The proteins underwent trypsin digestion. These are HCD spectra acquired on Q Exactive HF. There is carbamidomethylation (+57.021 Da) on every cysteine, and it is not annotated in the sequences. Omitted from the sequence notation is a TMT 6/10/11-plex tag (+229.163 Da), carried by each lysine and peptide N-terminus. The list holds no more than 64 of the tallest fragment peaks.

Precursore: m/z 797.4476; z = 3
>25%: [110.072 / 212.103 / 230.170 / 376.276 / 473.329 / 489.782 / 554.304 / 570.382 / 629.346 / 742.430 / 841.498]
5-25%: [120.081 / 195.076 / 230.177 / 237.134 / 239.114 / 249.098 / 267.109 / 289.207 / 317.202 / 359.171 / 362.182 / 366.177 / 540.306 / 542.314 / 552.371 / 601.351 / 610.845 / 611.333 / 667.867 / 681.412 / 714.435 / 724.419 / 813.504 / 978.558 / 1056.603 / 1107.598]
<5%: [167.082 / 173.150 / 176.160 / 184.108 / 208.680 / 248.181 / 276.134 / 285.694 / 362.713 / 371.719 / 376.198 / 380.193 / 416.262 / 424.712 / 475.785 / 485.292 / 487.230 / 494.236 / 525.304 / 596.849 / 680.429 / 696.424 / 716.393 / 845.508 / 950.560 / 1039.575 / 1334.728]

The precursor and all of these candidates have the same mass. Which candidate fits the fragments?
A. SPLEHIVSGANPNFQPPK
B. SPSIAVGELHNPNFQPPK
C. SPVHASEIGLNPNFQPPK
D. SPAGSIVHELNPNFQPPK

Chosen: D (SPAGSIVHELNPNFQPPK).

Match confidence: confident, 99%
Annotated peaks: 110.072 H immonium, 570.382 y3, 841.498 b7, 376.276 y1, 742.430 b6, 473.329 y2, 629.346 b5, 230.170 intact tag, 489.782 b8++, 554.304 b9++, 212.103 int(NP), 714.435 a6, 267.109 int(HE), 317.202 b1, 681.412 y4-NH3, 611.333 b5-H2O, 359.171 int(PNF), 813.504 a7, 249.098 int(HE-H2O), 120.081 F immonium, 978.558 b8, 610.845 b10++, 366.177 int(VHE), 1056.603 y7, 667.867 b11++, 542.314 b4, 601.351 a5, 362.182 int(HEL-H2O), 724.419 b6-H2O, 239.114 int(HE-CO), 552.371 y3-H2O, 289.207 a1, 237.134 int(VH), 1107.598 b9, 494.236 int(HELN), 485.292 b3, 680.429 y4-H2O, 487.230 int(PNFQ), 716.393 b12++, 184.108 int(NP-CO), 285.694 y3++, 845.508 y5, 525.304 int(PAGSIV), 1334.728 b11, 950.560 a8, 276.134 int(FQ), 380.193 int(HEL), 1039.575 y7-NH3